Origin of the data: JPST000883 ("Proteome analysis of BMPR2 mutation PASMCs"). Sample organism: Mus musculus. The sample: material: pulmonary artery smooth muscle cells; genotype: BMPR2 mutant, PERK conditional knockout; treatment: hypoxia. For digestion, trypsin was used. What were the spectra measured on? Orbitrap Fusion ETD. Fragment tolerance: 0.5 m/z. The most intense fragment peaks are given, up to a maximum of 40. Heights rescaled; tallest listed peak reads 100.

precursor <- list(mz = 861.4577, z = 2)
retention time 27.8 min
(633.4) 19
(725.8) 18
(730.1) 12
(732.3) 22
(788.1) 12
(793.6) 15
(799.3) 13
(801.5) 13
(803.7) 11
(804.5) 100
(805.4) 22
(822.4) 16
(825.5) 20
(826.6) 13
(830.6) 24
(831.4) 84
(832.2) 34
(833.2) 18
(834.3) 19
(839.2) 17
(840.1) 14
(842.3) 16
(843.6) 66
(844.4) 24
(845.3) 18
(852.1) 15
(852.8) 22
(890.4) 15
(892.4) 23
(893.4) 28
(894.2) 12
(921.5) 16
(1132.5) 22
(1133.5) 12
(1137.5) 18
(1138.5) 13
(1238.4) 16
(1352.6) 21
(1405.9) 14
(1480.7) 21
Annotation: 793.6 y7, 801.5 b7, 921.5 y8, 1137.5 y10, 1138.5 y10+i, 1238.4 y11, 1352.6 y12, 1480.7 y13
Best candidate: LKQNTSEQFETVAVK
Match probability: 99%
PTMs: none; Elemental formula: C75H124N20O26; Theoretical neutral mass: 1720.8996 Da; Backbone bonds with an ion: 6 of 14; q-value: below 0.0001; Protein match: TGF-beta receptor type-2 (Tgfbr2, Q62312); Location: 263-277; Organism: Mus musculus; Neutral mass: 1720.901 Da